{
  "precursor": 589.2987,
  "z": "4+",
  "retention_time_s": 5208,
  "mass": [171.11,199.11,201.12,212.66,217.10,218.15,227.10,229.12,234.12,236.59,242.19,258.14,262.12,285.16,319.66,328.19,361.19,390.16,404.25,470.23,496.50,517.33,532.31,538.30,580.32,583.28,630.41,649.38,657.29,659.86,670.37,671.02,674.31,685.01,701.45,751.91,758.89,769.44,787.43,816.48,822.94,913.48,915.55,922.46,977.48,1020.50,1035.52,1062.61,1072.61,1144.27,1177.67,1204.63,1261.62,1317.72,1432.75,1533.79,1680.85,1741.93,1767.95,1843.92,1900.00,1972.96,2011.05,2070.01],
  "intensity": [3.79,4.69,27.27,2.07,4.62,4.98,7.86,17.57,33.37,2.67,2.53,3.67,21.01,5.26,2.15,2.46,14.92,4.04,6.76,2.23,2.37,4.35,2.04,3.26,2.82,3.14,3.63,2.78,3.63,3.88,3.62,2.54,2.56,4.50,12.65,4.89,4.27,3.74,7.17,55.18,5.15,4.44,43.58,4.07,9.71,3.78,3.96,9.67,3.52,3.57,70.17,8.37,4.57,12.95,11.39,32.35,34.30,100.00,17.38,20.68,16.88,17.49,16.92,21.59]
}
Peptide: IGNPEYFTDIEFRKPAEEAK - almost certain, 99%
Modified residues: none
Chemical formula: C107H160N26O34
Calculated monoisotopic mass: 2353.1590 Da
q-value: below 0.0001
Measured neutral mass: 2353.166 Da
Residues whose order the peaks leave open: I1-G2, F12-R13, K14-E18, A19-K20
Identified fragments: {"171.11": "b2", "201.12": "y2-NH3", "218.15": "y2", "258.14": "y7^3", "285.16": "b3", "390.16": "int PEY", "538.30": "y9^2", "657.29": "b6-NH3", "674.31": "b6", "758.89": "y13-NH3^2", "922.46": "y15^2", "1035.52": "y17^2", "1204.63": "y10", "1317.72": "y11", "1432.75": "y12", "1533.79": "y13", "1680.85": "y14", "1843.92": "y15", "1972.96": "y16", "2070.01": "y17"}
Likely co-fragmented peptide: NFVDAIIKEK [z=2] - b2 262.12, b3 361.19, y3 404.25, y6 701.45, y7 816.48, y8 915.55

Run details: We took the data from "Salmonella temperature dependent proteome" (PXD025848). This one is from Salmonella enterica subsp. enterica serovar Typhimurium str. 14028S. Experimental condition: strain: 14028s (NCTC 12023); genotype: wild type; material: whole cell lysate; treatment: growth temperature 20 °C; medium: LB medium. Cleavage enzyme: trypsin. What were the spectra measured on? Q Exactive.